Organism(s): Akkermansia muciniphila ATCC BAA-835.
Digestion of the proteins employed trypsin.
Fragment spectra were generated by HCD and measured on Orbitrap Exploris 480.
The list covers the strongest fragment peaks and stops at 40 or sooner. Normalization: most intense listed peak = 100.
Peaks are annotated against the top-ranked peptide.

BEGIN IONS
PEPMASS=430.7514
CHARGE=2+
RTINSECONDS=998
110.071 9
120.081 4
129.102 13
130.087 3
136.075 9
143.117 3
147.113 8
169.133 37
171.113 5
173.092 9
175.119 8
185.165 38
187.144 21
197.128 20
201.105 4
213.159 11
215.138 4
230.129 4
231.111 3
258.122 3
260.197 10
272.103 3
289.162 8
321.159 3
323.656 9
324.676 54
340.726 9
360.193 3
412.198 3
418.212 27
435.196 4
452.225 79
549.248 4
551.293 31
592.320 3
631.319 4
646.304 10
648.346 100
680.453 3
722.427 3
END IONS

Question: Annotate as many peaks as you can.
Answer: 175.119 -> y1, 289.162 -> y3, 452.225 -> y4, 551.293 -> y5, 648.346 -> y6, 324.676 -> y6^2, 213.159 -> b2, 435.196 -> y4-NH3, 631.319 -> y6-NH3, 185.165 -> a2, 169.133 -> int. VP-CO, 197.128 -> int. VP, 360.193 -> int. PVY, 136.075 -> imm(Y)

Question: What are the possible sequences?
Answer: {"IVPVYGGR": 0.99}

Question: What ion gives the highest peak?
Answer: Identity of m/z 648.346: y6 - the last 6 residues (PVYGGR), charge 1+.

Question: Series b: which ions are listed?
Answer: b2.

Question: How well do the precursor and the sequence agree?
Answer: The m/z should be 430.7531 in theory, so the error is -3.9 ppm.